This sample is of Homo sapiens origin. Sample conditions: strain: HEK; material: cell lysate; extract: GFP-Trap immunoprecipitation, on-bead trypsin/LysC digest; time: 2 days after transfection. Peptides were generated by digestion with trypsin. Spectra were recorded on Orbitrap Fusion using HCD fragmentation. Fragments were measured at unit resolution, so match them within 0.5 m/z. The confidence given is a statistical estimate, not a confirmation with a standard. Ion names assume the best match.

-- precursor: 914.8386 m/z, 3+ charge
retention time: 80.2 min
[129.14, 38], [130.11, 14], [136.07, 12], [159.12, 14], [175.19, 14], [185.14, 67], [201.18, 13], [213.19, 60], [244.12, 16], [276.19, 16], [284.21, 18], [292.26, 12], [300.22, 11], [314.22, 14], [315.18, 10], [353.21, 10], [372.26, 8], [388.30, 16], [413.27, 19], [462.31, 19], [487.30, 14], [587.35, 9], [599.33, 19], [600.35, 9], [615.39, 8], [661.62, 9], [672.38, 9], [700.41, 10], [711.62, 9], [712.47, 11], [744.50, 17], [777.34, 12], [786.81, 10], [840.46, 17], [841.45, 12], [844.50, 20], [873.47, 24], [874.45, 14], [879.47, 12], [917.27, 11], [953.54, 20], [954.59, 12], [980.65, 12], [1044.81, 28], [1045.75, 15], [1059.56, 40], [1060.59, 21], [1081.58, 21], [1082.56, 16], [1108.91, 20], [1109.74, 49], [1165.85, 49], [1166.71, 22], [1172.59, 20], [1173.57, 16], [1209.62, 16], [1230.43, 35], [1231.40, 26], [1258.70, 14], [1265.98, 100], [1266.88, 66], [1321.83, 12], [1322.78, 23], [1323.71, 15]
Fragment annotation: [(175.19, "y1"), (276.19, "y2"), (462.31, "y3"), (599.33, "y4"), (300.22, "y4(2+)"), (712.47, "y5"), (840.46, "y6"), (953.54, "y7"), (1081.58, "y8"), (1209.62, "y9"), (1322.78, "y10"), (711.62, "y11(2+)"), (980.65, "y16(2+)"), (1044.81, "y17(2+)"), (1165.85, "y19(2+)"), (1230.43, "y20(2+)"), (1265.98, "y21(2+)"), (844.50, "y21(3+)"), (213.19, "b2"), (284.21, "b3"), (413.27, "b4"), (1321.83, "b12"), (661.62, "b12(2+)"), (185.14, "a2"), (159.12, "imm. W"), (600.35, "y4 iso1"), (841.45, "y6 iso1"), (954.59, "y7 iso1"), (1082.56, "y8 iso1"), (1323.71, "y10 iso1")]
Peptide: VLAELEQERPGVVLQQLQLHWTR, probability 99%
Mass error: -1.4 ppm
Share of listed intensity explained: 53%
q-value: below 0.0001
From protein: Puratrophin-1 (PLEKHG4, Q58EX7)
Location: 575-597
Taxon: Homo sapiens
Measured neutral mass: 2741.494 Da
Residues whose order the peaks leave open: V1-L2, L5-E6, E8-V12